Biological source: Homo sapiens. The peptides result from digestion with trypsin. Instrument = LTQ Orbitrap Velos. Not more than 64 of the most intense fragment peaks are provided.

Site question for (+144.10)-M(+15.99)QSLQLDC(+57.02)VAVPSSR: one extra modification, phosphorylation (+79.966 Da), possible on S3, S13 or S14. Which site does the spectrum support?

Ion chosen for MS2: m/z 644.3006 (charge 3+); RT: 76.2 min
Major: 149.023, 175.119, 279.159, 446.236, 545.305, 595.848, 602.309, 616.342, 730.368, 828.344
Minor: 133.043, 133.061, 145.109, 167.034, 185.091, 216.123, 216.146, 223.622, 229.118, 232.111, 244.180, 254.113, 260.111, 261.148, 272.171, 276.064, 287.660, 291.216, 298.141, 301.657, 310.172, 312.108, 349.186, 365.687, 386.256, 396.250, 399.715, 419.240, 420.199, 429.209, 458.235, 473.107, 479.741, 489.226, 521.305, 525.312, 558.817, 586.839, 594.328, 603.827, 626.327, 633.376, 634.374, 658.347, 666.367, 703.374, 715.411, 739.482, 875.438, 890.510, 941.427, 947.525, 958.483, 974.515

It is on S3, making the peptide (+144.10)-M(+15.99)QS(+79.97)LQLDC(+57.02)VAVPSSR. What is seen for y4 at 446.236, y6 at 616.342 and b5 at 828.344 fits S3 and does not fit S13. The signal assigned to y4 at 446.236, y6 at 616.342 and b5 at 828.344 is compatible with S3 and not with S14.

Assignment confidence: confident, 99%
Assignments: 175.119 (y1) | 349.186 (y3) | 446.236 (y4) | 223.622 (y4++) | 545.305 (y5) | 616.342 (y6) | 715.411 (y7) | 875.438 (y8) | 420.199 (b2) | 828.344 (b5) | 941.427 (b6) | 429.209 (y4-NH3) | 489.226 (b3-H3PO4) | 602.309 (b4-H3PO4) | 730.368 (b5-H3PO4) | 958.483 (b7-H3PO4) | 185.091 (internal PS) | 229.118 (internal LD) | 232.111 (internal C(+57.02)V-CO) | 260.111 (internal C(+57.02)V) | 276.064 (internal DC(+57.02)) | 133.043 (imm(C(cam))) | 145.109 (tag ion)